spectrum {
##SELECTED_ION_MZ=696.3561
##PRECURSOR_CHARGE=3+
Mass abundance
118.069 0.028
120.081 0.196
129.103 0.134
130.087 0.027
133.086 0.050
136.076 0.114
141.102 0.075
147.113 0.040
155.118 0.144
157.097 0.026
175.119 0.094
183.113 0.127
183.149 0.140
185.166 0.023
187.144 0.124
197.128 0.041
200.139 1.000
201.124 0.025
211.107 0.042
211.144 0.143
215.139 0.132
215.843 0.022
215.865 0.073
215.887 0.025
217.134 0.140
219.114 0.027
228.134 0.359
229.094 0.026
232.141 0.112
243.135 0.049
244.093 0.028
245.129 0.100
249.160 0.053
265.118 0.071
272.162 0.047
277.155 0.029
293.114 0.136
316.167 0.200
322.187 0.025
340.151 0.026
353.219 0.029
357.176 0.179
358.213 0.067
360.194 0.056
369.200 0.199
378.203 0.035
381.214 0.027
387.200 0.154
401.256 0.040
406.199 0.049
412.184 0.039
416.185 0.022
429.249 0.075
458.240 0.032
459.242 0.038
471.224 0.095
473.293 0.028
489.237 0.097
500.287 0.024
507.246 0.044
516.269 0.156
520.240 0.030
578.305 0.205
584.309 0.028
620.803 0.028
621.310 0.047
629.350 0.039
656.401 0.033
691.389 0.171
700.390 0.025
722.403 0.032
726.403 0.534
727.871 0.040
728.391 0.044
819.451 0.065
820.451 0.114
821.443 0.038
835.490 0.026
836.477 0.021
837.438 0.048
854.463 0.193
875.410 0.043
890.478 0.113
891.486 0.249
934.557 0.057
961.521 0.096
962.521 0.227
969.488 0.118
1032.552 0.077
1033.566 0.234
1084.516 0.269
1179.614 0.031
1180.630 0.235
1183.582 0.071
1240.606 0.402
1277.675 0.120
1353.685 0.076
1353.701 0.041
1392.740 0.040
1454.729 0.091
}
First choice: NIEYLTLGVDDQPLFHGR
Probability: 0.99
Modified residues: none
Formula: C94H143N25O29
Theoretical neutral mass: 2086.0484 Da
Matched intensity: 58%
Bonds covered: 16 of 17
Residues the ladder does not order: N1-I2
Peaks accounted for: 120.081 (Imm-F); 129.103 (int GV-CO); 136.076 (Imm-Y); 157.097 (int GV); 175.119 (y1); 183.149 (int PL-CO); 187.144 (int LT-CO); 197.128 (int LT-H2O); 200.139 (a2); 211.107 (b2-NH3); 211.144 (int PL); 215.139 (int LT); 228.134 (b2); 232.141 (y2); 243.135 (int IE); 244.093 (int DQ); 249.160 (int YL-CO); 265.118 (int EY-CO); 272.162 (int TLG); 277.155 (int YL); 293.114 (int EY); 340.151 (b3-NH3); 357.176 (b3); 358.213 (int PLF); 360.194 (int YLT-H2O); 369.200 (y3); 378.203 (int YLT); 406.199 (int IEY); 507.246 (int EYLT); 516.269 (y4); 520.240 (b4); 620.803 (y11++); 629.350 (y5); 726.403 (y6); 727.871 (y13++); 837.438 (y7-NH3); 854.463 (y7); 969.488 (y8); 1084.516 (y9); 1183.582 (y10); 1240.606 (y11); 1353.685 (y12); 1454.729 (y13)

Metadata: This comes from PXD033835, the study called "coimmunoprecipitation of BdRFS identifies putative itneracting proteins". Sample organism: Brachypodium distachyon. Cleavage enzyme: trypsin. Measured on Q Exactive HF. Peaks come from MaxQuant's processed lists, in which most multiply charged fragments are given as 1+.